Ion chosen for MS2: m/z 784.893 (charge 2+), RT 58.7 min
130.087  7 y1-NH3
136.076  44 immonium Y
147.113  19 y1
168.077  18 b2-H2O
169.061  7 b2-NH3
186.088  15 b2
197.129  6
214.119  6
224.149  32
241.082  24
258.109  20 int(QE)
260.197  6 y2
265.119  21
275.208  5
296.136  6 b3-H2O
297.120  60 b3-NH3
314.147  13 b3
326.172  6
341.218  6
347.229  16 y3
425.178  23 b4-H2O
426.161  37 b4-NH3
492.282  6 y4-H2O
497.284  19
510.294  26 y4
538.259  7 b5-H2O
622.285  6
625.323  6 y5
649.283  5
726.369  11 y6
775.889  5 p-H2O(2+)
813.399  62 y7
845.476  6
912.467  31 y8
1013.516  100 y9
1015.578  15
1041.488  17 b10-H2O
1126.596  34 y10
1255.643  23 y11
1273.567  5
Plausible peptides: {"QGQEITVSTDYSIK": "almost certain"}
Modified residues: none; Elemental formula: C67H109N17O26; Calculated mass: 1567.7730 Da; Backbone bonds with an ion: 12 of 13; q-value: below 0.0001; Protein: Pyruvate kinase (KK1_020749, A0A151UB50); Observed mass: 1567.771 Da

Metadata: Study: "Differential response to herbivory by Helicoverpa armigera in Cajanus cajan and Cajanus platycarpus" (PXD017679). Species sampled: Cajanus cajan. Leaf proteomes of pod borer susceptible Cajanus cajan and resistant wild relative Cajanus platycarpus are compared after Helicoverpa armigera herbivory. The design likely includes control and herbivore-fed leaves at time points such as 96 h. Sample conditions: material: leaf. Enzyme used for proteolysis: trypsin. Tandem mass spectra were obtained on Q Exactive HF.